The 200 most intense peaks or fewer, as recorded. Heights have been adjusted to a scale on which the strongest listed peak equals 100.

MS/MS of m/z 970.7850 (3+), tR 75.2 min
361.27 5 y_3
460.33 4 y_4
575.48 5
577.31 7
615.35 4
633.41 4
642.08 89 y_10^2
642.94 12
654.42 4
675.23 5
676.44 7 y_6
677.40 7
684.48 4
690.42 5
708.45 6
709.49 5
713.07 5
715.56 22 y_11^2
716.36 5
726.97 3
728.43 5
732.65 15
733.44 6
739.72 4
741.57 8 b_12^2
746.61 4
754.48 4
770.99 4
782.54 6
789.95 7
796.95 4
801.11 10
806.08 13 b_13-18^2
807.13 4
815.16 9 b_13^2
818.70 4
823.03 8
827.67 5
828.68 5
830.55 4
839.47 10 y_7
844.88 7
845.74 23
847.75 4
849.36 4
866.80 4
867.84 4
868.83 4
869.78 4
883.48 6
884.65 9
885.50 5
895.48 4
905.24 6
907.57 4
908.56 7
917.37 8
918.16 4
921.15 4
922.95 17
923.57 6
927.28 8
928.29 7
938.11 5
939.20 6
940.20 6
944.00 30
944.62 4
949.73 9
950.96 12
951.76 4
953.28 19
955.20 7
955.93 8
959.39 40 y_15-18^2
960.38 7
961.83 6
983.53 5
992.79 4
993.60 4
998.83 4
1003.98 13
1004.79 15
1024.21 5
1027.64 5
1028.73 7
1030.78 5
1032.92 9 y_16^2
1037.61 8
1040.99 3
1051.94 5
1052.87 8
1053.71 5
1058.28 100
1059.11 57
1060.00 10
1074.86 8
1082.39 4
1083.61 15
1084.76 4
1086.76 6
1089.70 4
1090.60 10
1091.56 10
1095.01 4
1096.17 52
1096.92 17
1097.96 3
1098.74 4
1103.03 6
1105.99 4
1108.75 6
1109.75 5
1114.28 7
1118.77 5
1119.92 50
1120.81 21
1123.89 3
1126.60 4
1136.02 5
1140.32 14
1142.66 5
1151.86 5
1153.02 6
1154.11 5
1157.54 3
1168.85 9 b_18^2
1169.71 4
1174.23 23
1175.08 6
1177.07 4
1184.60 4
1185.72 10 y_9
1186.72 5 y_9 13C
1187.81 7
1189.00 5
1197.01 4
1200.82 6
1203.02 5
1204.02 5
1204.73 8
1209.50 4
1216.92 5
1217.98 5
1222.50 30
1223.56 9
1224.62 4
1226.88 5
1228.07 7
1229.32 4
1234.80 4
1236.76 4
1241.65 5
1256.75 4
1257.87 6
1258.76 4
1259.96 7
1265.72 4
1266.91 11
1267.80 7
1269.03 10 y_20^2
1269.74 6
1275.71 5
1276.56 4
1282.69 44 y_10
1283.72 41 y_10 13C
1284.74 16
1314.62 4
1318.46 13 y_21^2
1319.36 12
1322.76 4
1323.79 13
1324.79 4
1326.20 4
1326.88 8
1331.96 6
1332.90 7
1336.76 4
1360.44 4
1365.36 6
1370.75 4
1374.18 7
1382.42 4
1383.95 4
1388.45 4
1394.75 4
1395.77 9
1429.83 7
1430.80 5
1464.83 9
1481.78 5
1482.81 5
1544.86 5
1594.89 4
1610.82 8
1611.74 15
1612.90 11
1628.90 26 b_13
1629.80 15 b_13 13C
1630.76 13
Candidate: QFVEEITKM[Oxidation]EDDFPQW[Dioxidation]YTDVITK
Confidence in the match: 85%
Mods: oxidation on M9 and dioxidation on W16
Elemental formula: C131H192N28O45S
Explained intensity: 21%
Bonds covered: 11 of 22
Residues whose order the peaks leave open: Q1-F2, E4-T7, K8-D12, Q15-W16, I21-K23

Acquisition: The sample material stems from Clostridioides difficile 630. The sample: strain: 630Δerm; material: cells; extract: cytosolic protein fraction; medium: brain heart infusion (BHI) complex medium; time: late exponential phase; internal standard: 15N-labelled cells grown on 15N-CDCM. Proteins were cut into peptides with trypsin. MS instrument: LTQ Orbitrap Velos | fragmentation: CID. Fragment masses are of low resolution, good to about 0.5 m/z.